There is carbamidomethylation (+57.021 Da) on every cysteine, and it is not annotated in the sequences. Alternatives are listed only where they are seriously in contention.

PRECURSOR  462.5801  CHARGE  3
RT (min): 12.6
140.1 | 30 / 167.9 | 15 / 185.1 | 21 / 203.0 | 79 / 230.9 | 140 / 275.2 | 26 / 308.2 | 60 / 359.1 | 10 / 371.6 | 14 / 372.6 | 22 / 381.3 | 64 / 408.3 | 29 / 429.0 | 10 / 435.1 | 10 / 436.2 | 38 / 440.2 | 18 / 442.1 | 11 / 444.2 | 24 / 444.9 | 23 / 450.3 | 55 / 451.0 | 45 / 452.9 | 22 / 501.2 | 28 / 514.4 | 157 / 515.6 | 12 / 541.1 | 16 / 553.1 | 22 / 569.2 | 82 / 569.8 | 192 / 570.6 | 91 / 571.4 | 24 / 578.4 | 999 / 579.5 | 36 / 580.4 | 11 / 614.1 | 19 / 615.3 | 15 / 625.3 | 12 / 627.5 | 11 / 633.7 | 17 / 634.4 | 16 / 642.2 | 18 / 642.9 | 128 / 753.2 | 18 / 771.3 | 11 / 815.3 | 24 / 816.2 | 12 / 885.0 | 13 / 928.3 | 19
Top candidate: TEQVIAENPEKK (99%)
Calculated mass: 1384.7198 Da
Mass error: -1.0 ppm
Matched intensity: 65%
Neutral mass: 1384.718 Da
Order not fixed by the main ion series: V4-I5, P9-E10
Fragment annotation: a_2 (203.0), b_2 (230.9), y_2 (275.2), y_5(2+) (308.2), y_6(2+) (372.6), y_7(2+) (408.3), y_4 (501.2), y_9(2+) (514.4), b_5-H2O (553.1), y_10-H2O(2+) (569.2), y_10(2+) (578.4), y_11(2+) (642.9), y_7 (815.3), y_7 13C (816.2)

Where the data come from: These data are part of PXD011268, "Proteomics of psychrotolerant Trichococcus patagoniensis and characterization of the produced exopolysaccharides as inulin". The sample was sourced from Trichococcus patagoniensis. Digested with trypsin. Acquisition: CID on LTQ Orbitrap. Fragment m/z values are accurate only to about 0.5.